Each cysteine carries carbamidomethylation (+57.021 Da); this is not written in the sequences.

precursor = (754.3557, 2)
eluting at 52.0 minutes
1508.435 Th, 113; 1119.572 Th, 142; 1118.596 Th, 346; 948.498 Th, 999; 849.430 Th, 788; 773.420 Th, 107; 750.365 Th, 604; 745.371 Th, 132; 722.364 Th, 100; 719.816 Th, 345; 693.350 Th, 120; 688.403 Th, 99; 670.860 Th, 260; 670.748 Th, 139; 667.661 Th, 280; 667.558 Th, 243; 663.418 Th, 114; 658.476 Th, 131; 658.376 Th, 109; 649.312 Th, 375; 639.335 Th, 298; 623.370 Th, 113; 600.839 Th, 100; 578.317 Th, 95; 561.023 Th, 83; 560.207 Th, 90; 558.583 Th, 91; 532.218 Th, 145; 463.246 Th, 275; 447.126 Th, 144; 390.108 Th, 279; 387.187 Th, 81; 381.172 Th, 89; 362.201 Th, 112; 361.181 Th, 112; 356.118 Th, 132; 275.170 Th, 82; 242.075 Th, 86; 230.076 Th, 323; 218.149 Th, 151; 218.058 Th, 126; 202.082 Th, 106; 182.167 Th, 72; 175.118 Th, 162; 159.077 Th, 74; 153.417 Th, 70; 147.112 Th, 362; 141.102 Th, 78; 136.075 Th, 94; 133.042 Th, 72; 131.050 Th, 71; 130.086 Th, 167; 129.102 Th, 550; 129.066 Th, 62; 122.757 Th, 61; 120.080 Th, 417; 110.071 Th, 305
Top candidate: NDCGIVVTGETSAGK (confidence 0.98)
Calculated mass: 1506.6984 Da
Error: -1.0 ppm
Explained intensity: 55%
Assigned peaks: 948.498 is y10, 849.430 is y9, 750.365 is y8, 129.102 is y1-H2O, 649.312 is y7, 147.112 is y1, 1118.596 is y12, 230.076 is b2, 390.108 is b3, 463.246 is y5, 130.086 is y1-NH3, 532.218 is a5, 447.126 is b4, 218.058 is internal-CG, 362.201 is y4, 202.082 is a2, 560.207 is b5, 275.170 is y3, 387.187 is internal-VTGE, 159.077 is internal-TG, 133.042 is imm. C(cam), 129.066 is internal-AG

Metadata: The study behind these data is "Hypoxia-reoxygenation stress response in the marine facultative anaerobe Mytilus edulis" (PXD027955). The biological source of the sample is Mytilus edulis. Sample details: material: digestive gland mitochondria; extract: phosphoprotein enrichment; treatment: normoxic control. For digestion, trypsin was used. Run on Q Exactive.